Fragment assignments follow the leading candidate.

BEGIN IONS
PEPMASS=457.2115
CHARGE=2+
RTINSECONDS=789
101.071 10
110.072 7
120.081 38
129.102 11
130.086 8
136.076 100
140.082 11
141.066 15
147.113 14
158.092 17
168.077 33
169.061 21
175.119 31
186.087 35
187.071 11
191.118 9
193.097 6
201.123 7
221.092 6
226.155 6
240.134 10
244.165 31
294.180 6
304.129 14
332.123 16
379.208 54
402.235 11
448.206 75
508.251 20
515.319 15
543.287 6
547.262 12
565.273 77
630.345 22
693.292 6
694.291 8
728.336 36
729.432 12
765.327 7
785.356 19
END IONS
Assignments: 175.119 = y1, 379.208 = y3, 508.251 = y4, 565.273 = y5, 728.336 = y6, 785.356 = y7, 186.087 = b2, 547.262 = y5-H2O, 168.077 = b2-H2O, 169.061 = b2-NH3, 332.123 = b3-NH3, 101.071 = a1, 158.092 = a2, 448.206 = parent-H2O++, 187.071 = int. GE, 193.097 = int. GY-CO, 221.092 = int. GY, 120.081 = Imm-F, 136.076 = Imm-Y
Proposed peptide: QGYGEGFR
Assignment confidence: confident, 99%
PTMs: none
Formula: C40H56N12O13
Calculated mass: 912.4090 Da
Precursor mass error: -0.6 ppm
Explained intensity: 73%
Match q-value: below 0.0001
Residues whose order the peaks leave open: G6-F7

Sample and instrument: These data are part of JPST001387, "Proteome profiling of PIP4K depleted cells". Taxon: Homo sapiens. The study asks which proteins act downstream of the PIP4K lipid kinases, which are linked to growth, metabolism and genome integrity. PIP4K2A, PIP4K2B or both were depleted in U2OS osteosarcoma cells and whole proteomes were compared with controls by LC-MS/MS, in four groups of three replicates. U2OS cells depleted of PIP4K2A, PIP4K2B or both; proteome digestion and LC-MS/MS on a Q Exactive. Experimental condition: strain: U2OS; material: cells. The enzyme used for digestion was trypsin. Spectra from Q Exactive.